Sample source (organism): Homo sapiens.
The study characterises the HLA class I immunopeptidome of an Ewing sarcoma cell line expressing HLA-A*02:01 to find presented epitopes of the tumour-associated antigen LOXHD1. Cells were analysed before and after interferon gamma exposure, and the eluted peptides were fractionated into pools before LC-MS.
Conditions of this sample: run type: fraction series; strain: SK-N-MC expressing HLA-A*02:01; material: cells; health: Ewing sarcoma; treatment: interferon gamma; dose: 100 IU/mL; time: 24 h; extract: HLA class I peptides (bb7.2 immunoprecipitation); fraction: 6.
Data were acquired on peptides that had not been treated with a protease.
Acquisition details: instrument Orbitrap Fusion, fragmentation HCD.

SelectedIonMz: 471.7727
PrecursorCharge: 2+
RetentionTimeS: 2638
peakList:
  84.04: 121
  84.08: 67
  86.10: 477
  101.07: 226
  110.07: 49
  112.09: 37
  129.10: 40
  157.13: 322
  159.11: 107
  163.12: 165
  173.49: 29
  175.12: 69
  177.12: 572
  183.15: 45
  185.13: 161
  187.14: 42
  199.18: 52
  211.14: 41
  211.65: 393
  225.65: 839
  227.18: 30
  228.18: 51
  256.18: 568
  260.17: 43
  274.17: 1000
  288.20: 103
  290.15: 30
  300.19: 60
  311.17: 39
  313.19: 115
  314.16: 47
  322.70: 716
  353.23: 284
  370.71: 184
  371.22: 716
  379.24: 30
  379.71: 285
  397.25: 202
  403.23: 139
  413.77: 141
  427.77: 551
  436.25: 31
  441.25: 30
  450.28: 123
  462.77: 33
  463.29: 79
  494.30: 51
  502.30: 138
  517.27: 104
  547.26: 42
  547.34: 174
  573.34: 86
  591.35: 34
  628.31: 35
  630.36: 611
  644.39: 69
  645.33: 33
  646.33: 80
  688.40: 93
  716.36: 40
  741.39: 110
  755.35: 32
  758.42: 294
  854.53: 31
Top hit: ALQGAVDRI
Reliability: confident
Next best: -
PTMs: none; Molecular formula: C40H71N13O13; Theoretical neutral mass: 941.5294 Da; Share of listed intensity explained: 30%; Bonds covered: 7 of 8; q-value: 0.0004; Measured neutral mass: 941.531 Da; Order not fixed by the main ion series: R8-I9
What each peak is:
- 288.20: y2
- 403.23: y3
- 502.30: y4
- 573.34: y5
- 630.36: y6
- 758.42: y7
- 379.71: y7++
- 436.25: y8++
- 185.13: b2
- 313.19: b3
- 441.25: b5
- 741.39: y7-NH3
- 370.71: y7-H2O++
- 157.13: a2
- 462.77: prec-H2O++
- 84.04: immonium Q-NH3
- 86.10: immonium L/I
- 101.07: immonium Q
- 112.09: immonium R-NH3
Likely interfering peptide: RVPPPPPIA, 2+, precursor 472.29. Ions: b2 256.18, y3 300.19, b3 353.23, y4 397.25, b4 450.28, y5 494.30, b5 547.34, y6 591.35, b6 644.39, y7 688.40, b8 854.53